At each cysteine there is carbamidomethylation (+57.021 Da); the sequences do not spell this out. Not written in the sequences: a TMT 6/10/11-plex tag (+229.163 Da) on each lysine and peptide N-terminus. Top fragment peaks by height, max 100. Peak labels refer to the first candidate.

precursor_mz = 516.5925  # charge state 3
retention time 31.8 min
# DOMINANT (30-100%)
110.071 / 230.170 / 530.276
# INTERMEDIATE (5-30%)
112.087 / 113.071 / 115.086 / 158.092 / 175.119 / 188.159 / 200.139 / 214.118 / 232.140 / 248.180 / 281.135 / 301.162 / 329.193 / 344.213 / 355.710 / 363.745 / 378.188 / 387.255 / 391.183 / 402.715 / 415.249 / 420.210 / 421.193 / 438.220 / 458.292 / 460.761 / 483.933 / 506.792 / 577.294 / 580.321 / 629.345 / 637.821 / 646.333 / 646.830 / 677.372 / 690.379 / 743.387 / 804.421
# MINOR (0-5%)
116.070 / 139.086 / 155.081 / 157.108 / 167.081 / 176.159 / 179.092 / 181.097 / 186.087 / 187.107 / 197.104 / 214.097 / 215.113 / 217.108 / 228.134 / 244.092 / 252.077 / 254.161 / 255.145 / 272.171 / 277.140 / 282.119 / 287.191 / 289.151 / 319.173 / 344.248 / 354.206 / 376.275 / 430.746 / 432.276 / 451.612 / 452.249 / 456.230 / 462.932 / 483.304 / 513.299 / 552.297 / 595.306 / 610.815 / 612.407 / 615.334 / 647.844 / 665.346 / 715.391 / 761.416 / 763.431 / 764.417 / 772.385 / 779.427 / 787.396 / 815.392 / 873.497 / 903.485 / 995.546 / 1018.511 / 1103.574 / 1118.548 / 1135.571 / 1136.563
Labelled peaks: 175.119 = y1; 232.140 = y2; 287.191 = b1; 344.213 = b2; 415.249 = b3; 530.276 = b4; 629.345 = b5; 743.387 = b6; 506.792 = b8++; 157.108 = y1-H2O; 158.092 = y1-NH3; 215.113 = y2-NH3; 301.162 = y3-H3PO4; 438.220 = y4-H3PO4; 354.206 = y6-H3PO4++; 460.761 = y8-H3PO4++; 995.546 = b8-NH3; 387.255 = a3; 715.391 = a6; 483.933 = prec-H3PO4+++; 200.139 = NI-CO internal; 214.118 = VN internal; 228.134 = NI internal; 244.092 = GAD internal; 483.304 = VNIR internal; 110.071 = imm(H); 112.087 = imm(R-NH3); 230.170 = tag ion
Top candidate: GGADVNIRHS(+79.97)GR (99%)
Modified residues: phosphorylation on S10
Chemical formula: C57[13C]4H104N22[15N]O22P
Explained intensity: 56%
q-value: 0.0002
Source protein: U1 small nuclear ribonucleoprotein 70 kDa (SNRNP70, P08621)
Observed mass: 1546.756 Da

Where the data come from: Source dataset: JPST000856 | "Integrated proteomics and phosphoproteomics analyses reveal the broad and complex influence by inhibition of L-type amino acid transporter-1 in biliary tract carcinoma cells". Biological source: Homo sapiens. Sample conditions: strain: KKU-100; material: biliary tract cancer cells; extract: IMAC phosphopeptide enrichment. Protease: trypsin. Instrument used: Q Exactive.